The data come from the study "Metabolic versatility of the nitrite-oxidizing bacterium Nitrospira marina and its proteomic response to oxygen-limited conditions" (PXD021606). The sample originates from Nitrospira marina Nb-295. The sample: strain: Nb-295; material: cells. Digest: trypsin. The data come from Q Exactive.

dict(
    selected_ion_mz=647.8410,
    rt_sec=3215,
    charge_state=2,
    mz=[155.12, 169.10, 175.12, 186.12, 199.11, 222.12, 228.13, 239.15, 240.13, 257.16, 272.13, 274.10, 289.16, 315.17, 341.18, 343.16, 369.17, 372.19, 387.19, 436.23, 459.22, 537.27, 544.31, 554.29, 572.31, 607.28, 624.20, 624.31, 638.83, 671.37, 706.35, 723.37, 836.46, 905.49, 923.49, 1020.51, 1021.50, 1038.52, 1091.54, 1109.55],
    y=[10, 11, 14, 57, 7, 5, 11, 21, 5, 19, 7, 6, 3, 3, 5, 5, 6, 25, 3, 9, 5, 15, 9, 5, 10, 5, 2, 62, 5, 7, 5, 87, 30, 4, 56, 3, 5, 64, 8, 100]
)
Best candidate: unidentified